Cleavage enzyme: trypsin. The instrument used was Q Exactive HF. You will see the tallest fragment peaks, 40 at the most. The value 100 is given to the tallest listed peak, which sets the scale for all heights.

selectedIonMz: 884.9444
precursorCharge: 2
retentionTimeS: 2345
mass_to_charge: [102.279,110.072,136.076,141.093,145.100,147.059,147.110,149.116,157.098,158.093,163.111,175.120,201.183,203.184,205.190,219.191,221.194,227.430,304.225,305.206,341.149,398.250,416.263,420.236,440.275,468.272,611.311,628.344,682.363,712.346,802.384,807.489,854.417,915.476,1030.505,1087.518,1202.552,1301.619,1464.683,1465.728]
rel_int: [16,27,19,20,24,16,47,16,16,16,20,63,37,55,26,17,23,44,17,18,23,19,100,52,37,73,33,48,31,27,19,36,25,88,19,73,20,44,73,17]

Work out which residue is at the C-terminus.
Residue: arginine (R).

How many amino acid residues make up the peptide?
Peptide length = 12 residues.

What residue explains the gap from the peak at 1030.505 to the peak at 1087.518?
Measured gap 57.013 versus residue mass 57.021: a match to glycine (G).

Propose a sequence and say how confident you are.
[iTRAQ8plex]-YVDGDLC[Propionamide]PDQIR (good, 90%)

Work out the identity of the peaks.
y_1: 175.120
y_3: 416.263
y_5: 628.344
y_6: 802.384
y_7: 915.476
y_8: 1030.505
y_9: 1087.518
y_10: 1202.552
y_11: 1301.619
b_1: 468.272
b_3: 682.363
b_5: 854.417
y_1-NH3: 158.093
y_3-H2O: 398.250
y_5-NH3: 611.311
b_10-NH3: 1464.683
a_1: 440.275
int. PDQ: 341.149
Y immonium: 136.076